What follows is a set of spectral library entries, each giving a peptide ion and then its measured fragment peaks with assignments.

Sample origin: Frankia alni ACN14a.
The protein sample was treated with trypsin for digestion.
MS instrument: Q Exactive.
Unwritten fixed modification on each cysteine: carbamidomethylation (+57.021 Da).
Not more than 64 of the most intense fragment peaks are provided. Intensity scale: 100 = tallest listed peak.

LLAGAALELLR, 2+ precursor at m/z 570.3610
[1026.634,7] = y10
[936.521,2]
[913.547,100] = y9
[895.532,1] = y9-H2O
[842.510,41] = y8
[789.449,4]
[785.487,11] = y7
[772.427,5]
[714.451,25] = y6
[659.346,11]
[643.415,17] = y5
[626.359,2]
[619.343,3]
[544.320,7]
[530.330,10] = y4
[527.291,2]
[513.273,2]
[497.312,2] = b6
[452.288,1]
[416.265,3]
[401.287,8] = y3
[398.276,3]
[384.218,4]
[381.250,2]
[356.227,3]
[355.233,1] = b4
[339.204,2]
[313.188,7] = internal-LAGA
[303.178,3]
[298.212,4] = b3
[288.204,2] = y2
[286.148,2]
[285.192,4]
[271.174,1] = y2-NH3
[271.141,4] = internal-AGAA
[268.166,1]
[253.191,2]
[244.093,2]
[243.145,2]
[242.150,6] = internal-LAG
[229.119,2]
[227.175,46] = b2
[225.197,2]
[200.103,8] = internal-AGA
[199.181,93] = a2
[185.128,5] = internal-LA
[177.103,2]
[175.119,18] = y1
[158.093,2] = y1-NH3
[157.134,5] = internal-LA-CO
[155.082,3]
[136.076,2]
[129.102,2]
[129.066,2] = internal-AG
[120.081,20]
[101.072,2] = internal-AG-CO
[86.097,88] = imm(L/I)
[84.082,4]
Reliability: 0.99